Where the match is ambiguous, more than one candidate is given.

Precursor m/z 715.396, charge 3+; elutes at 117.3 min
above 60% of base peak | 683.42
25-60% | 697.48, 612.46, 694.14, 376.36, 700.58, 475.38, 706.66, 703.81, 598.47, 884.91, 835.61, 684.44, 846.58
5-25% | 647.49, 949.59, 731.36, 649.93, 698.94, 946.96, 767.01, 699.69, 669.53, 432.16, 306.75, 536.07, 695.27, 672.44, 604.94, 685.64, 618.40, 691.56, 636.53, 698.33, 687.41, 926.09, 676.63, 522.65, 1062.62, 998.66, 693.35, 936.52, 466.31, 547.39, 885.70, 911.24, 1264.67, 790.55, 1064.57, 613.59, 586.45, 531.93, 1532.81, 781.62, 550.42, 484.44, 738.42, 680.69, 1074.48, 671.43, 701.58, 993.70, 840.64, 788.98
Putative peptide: [+229.1629]-FAVALDSEQNN[+0.9840]IHVK[+229.1629] (very likely, 85%) / [+229.1629]-FAVALDSEQ[+0.9840]NNIHVK[+229.1629] (long shot, 5%)
The fragments leave the site open.
Molecular formula: C90[13C]8H156N22[15N]2O29
Bond coverage: 8 of 14
Organism: Homo sapiens
Observed mass: 2143.166 Da
Residues the ladder does not order: F1-V3, L5-D6, S7-E8, Q9-N10, N11-I12
Labelled peaks for the leading candidate: y3(2+) at 306.75, y1 at 376.36, y2 at 475.38, b8(2+) at 531.93, b3 at 547.39, y3 at 612.46, y3 iso1 at 613.59, b4 at 618.40, y9(2+) at 649.93, b12(2+) at 767.01, y12-18(2+) at 790.55, b13(2+) at 835.61, y5 at 840.64, b6 at 846.58, b14(2+) or y14(2+) at 884.91, y6-18 at 936.52, b8 at 1062.62, b12 at 1532.81

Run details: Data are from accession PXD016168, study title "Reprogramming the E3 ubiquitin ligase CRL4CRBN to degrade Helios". Sample source (organism): Homo sapiens. Experimental condition: run type: fraction series; strain: Jurkat; material: cells; health: T-cell acute lymphoblastic leukemia cell line; time: 4 hours; tmt channels: vehicle (DMSO) x3, ALV1 1 µM, ALV2 1 µM; fraction: 22. The protein sample was treated with trypsin for digestion. Mass spectrometer: Orbitrap Fusion Lumos. Fragmentation method: CID. Fragment masses are of low resolution, good to about 0.5 m/z.